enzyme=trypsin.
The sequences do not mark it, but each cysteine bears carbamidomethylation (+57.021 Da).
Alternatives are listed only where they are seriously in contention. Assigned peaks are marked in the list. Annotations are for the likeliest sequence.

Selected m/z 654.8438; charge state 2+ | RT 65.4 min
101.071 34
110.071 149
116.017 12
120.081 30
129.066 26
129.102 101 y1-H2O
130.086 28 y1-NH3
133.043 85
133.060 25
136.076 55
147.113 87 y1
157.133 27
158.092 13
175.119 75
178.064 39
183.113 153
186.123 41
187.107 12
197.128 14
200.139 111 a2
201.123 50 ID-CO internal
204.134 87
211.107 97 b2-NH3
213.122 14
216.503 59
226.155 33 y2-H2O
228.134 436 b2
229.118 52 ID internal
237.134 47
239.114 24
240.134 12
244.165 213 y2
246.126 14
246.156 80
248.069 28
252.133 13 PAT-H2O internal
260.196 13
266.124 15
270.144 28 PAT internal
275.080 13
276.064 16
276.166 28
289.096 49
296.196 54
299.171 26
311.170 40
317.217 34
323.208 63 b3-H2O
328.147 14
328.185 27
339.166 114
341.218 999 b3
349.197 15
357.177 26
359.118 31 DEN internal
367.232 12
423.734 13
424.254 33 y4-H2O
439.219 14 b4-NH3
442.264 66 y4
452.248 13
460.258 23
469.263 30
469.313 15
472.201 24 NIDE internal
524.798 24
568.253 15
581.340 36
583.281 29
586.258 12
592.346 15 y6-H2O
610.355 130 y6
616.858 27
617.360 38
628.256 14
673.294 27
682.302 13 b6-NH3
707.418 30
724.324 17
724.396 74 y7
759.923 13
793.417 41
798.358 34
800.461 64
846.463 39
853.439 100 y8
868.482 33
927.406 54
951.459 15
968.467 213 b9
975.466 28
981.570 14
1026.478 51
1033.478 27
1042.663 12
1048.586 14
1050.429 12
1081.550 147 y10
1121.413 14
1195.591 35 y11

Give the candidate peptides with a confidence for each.
LNIDENPATPPK (firm)